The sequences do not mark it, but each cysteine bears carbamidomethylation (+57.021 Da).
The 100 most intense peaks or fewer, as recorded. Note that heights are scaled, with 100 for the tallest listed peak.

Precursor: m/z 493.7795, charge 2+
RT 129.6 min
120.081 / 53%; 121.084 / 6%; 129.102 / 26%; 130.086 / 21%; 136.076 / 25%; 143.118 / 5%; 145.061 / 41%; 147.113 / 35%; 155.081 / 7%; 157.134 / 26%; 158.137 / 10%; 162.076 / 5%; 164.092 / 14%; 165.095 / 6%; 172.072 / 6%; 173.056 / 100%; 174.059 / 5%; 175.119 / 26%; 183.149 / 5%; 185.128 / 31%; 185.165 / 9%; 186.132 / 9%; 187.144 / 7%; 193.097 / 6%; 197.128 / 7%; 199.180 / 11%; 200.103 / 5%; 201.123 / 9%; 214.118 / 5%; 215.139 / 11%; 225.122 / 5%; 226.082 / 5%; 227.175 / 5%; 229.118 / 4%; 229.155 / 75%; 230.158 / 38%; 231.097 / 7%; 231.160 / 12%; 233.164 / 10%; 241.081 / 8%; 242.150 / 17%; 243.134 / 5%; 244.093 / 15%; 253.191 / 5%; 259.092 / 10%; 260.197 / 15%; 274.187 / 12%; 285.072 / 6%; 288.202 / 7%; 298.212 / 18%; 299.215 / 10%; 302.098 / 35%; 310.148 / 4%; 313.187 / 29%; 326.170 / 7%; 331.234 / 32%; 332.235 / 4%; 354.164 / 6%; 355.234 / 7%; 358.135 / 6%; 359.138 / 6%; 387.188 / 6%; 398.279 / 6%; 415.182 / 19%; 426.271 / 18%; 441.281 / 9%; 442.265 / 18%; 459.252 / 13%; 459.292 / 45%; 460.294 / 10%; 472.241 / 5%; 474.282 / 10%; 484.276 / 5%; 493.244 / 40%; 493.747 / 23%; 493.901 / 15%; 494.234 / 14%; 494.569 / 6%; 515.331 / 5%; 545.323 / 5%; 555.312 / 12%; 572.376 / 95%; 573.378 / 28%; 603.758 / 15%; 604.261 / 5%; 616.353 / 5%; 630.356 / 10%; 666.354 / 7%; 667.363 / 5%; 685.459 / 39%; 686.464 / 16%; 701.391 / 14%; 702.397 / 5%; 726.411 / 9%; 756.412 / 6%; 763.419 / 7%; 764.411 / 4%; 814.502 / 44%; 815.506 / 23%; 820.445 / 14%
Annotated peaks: 147.113 [y1]; 260.197 [y2]; 331.234 [y3]; 459.292 [y4]; 572.376 [y5]; 685.459 [y6]; 814.502 [y7]; 173.056 [b1]; 302.098 [b2]; 415.182 [b3]; 129.102 [y1-H2O]; 130.086 [y1-NH3]; 441.281 [y4-H2O]; 442.265 [y4-NH3]; 145.061 [a1]; 387.188 [a3]; 313.187 [IQA internal]; 355.234 [IIQ internal]; 426.271 [IIQA internal]; 484.276 [EIIQ internal]; 174.059 [b1 M+1]; 332.235 [y3 M+1]; 460.294 [y4 M+1]; 573.378 [y5 M+1]; 686.464 [y6 M+1]; 815.506 [y7 M+1]
Proposed sequence: (carb)-EEIIQAIK
Confidence in the match: fairly high
PTMs: carbamylation on the N-terminus
Formula: C43H75N11O15
Mass error: +0.0 ppm
Intensity explained: 46%
Bonds covered: 7 of 7
Neutral mass: 985.544 Da

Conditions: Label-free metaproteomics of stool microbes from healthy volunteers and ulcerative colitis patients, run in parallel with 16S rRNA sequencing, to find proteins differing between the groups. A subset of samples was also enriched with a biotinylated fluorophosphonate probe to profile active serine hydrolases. Experimental condition: organism: human gut microbiota; material: fecal microbes (stool). Digestion of the proteins employed trypsin. For these measurements the instrument was Orbitrap Fusion and fragmentation was done by HCD.